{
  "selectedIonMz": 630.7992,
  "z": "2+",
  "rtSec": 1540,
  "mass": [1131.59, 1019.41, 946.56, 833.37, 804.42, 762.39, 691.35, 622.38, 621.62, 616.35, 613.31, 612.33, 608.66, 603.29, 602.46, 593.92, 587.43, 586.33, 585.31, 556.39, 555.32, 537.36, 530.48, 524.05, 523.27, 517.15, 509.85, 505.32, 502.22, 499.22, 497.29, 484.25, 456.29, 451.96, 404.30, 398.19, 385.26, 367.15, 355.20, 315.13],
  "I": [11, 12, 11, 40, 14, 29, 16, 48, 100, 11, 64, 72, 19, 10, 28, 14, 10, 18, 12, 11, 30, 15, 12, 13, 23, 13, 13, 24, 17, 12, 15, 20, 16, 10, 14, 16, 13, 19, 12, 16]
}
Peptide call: PGC(+57.02)LAQEAC(+57.02)VR, good
Mods: carbamidomethylation on C3 and carbamidomethylation on C9
Formula: C50H85N17O17S2
Share of listed intensity explained: 28%
Cleavages seen: 4 of 10
Measured neutral mass: 1259.584 Da
Order not shown by the fragments: P1-C3, Q6-E7, A8-R11
Fragment assignments: 505.32 y4+, 762.39 y6+, 833.37 y7+, 946.56 y8+, 315.13 b3+, 499.22 b5+, 616.35 y5-H2O+, 621.62 parent-H2O++

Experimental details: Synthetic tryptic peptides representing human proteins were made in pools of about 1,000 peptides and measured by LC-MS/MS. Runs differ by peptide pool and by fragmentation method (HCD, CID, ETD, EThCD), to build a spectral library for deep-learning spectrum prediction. The sample: run type: standard; material: synthetic tryptic peptide pool. The mass spectrometer used was Orbitrap Fusion ETD, with CID as the fragmentation method. Fragments were measured at unit resolution, so match them within 0.5 m/z. Sample: chemically synthesised peptides.